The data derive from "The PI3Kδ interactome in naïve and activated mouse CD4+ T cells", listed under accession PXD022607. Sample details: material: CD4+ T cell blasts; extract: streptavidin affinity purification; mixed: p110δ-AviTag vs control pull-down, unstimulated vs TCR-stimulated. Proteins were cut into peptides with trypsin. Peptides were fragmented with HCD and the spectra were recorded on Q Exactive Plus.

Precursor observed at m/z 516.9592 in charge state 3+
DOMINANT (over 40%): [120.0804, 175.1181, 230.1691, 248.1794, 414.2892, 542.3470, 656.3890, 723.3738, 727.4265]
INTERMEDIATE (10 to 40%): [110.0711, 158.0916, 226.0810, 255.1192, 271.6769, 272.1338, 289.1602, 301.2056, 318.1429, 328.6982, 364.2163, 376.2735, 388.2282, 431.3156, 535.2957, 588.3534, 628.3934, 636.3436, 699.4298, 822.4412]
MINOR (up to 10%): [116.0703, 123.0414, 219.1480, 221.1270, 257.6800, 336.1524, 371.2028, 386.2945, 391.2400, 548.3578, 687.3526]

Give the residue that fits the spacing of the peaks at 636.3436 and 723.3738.
The residue matching the gap of 87.0302 is serine (S), residue mass 87.0320.

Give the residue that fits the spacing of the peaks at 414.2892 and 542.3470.
The two peaks differ by 128.0578; this matches glutamine (Q), residue mass 128.0586.

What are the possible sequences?
(+229.16)-ALQNAVSTFVNR (99%)

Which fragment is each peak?
120.0804 (immonium F); 158.0916 (y_1-NH3); 175.1181 (y_1); 230.1691 (cleaved tag); 272.1338 (y_2-NH3); 289.1602 (y_2); 301.2056 (b_1); 318.1429 (STF-H2O internal); 336.1524 (STF internal); 371.2028 (y_3-NH3); 386.2945 (a_2); 388.2282 (y_3); 414.2892 (b_2); 535.2957 (y_4); 542.3470 (b_3); 628.3934 (a_4); 636.3436 (y_5); 656.3890 (b_4); 699.4298 (a_5); 723.3738 (y_6); 727.4265 (b_5); 822.4412 (y_7)

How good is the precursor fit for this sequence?
Against the calculated m/z of 516.9614, the error is -4.2 ppm.

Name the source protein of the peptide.
Hepatocyte growth factor-regulated tyrosine kinase substrate (Hgs, Q99LI8), residues 409 to 420.

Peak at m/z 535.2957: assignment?
Identity of m/z 535.2957: y_4 - the last 4 residues (FVNR), charge 1+.

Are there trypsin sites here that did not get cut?
Missed cleavages: none.